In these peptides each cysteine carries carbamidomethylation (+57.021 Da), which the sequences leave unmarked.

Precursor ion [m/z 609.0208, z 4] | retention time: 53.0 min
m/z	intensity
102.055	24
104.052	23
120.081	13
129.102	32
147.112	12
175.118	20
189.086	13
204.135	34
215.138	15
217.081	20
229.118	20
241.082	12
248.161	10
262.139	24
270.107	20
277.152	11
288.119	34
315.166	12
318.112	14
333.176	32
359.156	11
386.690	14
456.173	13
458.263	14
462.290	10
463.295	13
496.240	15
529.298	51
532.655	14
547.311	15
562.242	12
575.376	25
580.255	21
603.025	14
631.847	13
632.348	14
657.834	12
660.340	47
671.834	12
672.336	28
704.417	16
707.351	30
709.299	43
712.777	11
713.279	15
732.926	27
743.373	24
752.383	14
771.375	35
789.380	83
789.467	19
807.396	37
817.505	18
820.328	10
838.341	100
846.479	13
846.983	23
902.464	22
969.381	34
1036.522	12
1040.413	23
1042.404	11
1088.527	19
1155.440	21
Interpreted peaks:
838.341  b6
789.380  y7-H2O
529.298  y5-H2O
660.340  y6-H2O
709.299  b5
807.396  y7
969.381  b7
288.119  ADT internal
129.102  y1-H2O
262.139  y2
102.055  a1
104.052  Imm-M
1040.413  b8
902.464  y8-H2O
580.255  b4
1155.440  b9
270.107  ADT-H2O internal
229.118  LD internal
217.081  DT internal
1088.527  y10-H2O
215.138  TL internal
713.279  b12-NH3^2
547.311  y5
318.112  MAD internal
458.263  y4-H2O
189.086  DT-CO internal
147.112  y1
562.242  b4-H2O
359.156  ADTA internal
712.777  b12-H2O^2
820.328  b6-H2O
Best hit: ERYMEEMADTADAIEMATLDK
Match confidence: 99%
Modifications: none; Chemical formula: C100H161N25O39S3; Theoretical neutral mass: 2432.0546 Da; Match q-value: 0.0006; Protein: Dynactin subunit 1 (DCTN1, Q14203); Taxon: Homo sapiens; Precursor neutral mass: 2432.054 Da
Another precursor seems to contribute: KQELQDERDSLAAQLEITLTK/4 at m/z 608.08, with y2 248.161, y4 462.290, y5 575.376, y6 704.417, y7 817.505

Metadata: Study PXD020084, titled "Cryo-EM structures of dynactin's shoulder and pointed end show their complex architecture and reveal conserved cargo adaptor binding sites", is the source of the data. The origin of the sample is Homo sapiens. Sample details: run type: fraction series; material: purified dynactin complex from brain; treatment: BS3 crosslinking; dose: 1.5 mM BS3; time: 2 hours crosslinking at 4 °C; extract: strong cation exchange crosslink enrichment; fraction: SCX fractions 20-21. Protease used: trypsin. The data come from Orbitrap Fusion Lumos.